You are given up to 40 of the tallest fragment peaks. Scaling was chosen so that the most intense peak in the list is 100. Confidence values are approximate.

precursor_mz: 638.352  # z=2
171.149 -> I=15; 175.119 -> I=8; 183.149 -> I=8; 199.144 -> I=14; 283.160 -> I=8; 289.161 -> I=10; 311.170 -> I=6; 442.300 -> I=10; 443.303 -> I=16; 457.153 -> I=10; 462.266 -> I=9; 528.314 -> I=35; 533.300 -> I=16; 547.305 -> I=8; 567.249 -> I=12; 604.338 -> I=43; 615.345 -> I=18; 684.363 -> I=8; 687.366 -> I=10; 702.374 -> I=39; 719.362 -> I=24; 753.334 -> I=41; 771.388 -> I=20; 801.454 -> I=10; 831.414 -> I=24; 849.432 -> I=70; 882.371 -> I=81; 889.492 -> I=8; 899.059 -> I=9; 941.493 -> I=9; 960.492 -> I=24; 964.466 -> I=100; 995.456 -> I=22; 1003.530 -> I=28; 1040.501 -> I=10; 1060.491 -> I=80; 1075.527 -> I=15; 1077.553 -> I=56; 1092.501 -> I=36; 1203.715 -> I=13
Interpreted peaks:
mz,ion
171.149,a2
199.144,b2
311.170,int PNV
528.314,y5
615.345,y6
684.363,y7-18
702.374,y7
849.432,y8
964.466,y9
1077.553,y10
Assignment: VVIDFSSPNVAK (confident, 99%)
Elemental formula: C58H94N14O18 | Calculated monoisotopic mass: 1274.6871 Da | Explained intensity: 37% | Bonds covered: 6 of 11 | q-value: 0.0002 | Protein's organism: Chlamydomonas reinhardtii | Stretches of unproven order: P8-K12

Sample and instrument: The sample under study is from Chlamydomonas reinhardtii. The sample: material: cells, membrane-enriched pellet; treatment: UV-B; time: 16 h; medium: High Salt Medium. enzyme=trypsin. The peptides were measured on Q Exactive HF.